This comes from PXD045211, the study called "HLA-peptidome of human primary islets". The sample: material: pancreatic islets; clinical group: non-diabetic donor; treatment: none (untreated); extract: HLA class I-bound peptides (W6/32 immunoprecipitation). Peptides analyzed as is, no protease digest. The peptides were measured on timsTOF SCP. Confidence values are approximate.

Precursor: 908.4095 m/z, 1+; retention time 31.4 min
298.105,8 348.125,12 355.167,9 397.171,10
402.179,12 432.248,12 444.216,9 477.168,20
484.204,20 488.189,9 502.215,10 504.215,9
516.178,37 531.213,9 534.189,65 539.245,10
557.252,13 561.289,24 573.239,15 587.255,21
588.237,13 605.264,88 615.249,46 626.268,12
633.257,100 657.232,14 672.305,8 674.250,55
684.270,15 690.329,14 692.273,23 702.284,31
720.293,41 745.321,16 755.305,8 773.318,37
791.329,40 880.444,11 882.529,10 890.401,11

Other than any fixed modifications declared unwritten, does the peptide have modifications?
No modifications to list.

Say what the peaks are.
{"432.248": "y5", "561.289": "y6", "690.329": "y7", "348.125": "b3", "477.168": "b4", "534.189": "b5", "633.257": "b6", "720.293": "b7", "791.329": "b8", "516.178": "b5-H2O", "615.249": "b6-H2O", "702.284": "b7-H2O", "773.318": "b8-H2O", "605.264": "a6", "890.401": "precursor-H2O"}

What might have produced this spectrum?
{"SMEEGVSAV": "secure, 99%"}

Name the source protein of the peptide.
V-type proton ATPase 116 kDa subunit a 3 (TCIRG1, Q13488), residues 340 to 348.

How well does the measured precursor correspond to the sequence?
A theoretical m/z of 908.4030 puts the error at +7.2 ppm.

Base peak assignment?
The m/z 633.257 peak is b6, meaning the first 6 residues (SMEEGV), charge 1+.